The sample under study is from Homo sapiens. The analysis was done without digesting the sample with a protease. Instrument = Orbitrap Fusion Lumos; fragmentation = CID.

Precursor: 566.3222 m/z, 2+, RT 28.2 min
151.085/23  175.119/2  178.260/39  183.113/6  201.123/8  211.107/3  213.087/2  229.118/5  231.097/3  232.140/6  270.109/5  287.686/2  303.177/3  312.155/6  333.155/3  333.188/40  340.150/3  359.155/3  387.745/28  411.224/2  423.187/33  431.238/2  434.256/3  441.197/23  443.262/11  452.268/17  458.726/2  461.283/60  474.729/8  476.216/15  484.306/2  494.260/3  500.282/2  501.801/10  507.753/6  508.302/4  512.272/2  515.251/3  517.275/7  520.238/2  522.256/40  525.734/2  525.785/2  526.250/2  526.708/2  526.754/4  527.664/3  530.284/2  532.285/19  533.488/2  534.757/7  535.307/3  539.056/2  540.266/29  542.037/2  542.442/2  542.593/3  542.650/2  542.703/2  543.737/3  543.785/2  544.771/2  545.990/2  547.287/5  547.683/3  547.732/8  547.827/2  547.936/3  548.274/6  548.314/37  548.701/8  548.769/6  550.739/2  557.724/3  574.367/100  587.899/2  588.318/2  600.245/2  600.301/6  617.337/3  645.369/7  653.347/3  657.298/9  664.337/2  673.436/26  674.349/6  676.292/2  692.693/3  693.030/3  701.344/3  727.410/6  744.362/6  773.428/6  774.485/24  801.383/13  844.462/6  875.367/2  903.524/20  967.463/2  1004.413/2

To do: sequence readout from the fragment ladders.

For precursor m/z 566.3222 and charge 2+: neutral mass 1130.630 Da.

y series | from C-terminus | start H2O + H+ (19.018):
y1 175.119: +156.101 = R
y2 232.140: +57.021 = G
y3 333.188: +101.048 = T
y4 461.283: +128.095 = K
y5 574.367: +113.084 = L/I
y6 673.436: +99.069 = V
y7 774.485: +101.049 = T
y8 903.524: +129.039 = E
The whole peptide (MH+) lies 228.11 above the last y ion, matching tentatively D + L/I, or E + V, or M + P, order unknown

Result: (228.11 Da)ETVLKTGR, incomplete where a mass is shown. Mass does not tell L from I, so L stands for either.

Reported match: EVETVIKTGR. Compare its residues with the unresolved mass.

EV accounts for the 228.11 gap (calc. 228.111).
Peptide mass: 1130.630 Da (calculated).

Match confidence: very strong, 99%
Fragment assignments: y5+ = 574.367 | y4+ = 461.283 | y3+ = 333.188 | b5-H2O+ = 540.266 | y7++ = 387.745 | y6+ = 673.436 | y7+ = 774.485 | b4-H2O+ = 441.197 | y8+ = 903.524 | y8++ = 452.268 | y8-H2O++ = 443.262 | y9++ = 501.801 | a2+ = 201.123 | y2+ = 232.140 | b2+ = 229.118 | b3-H2O+ = 340.150 | b2-H2O+ = 211.107 | internal ET = 231.097 | b6-H2O+ = 653.347 | internal ET-H2O = 213.087 | y1+ = 175.119 | y5++ = 287.686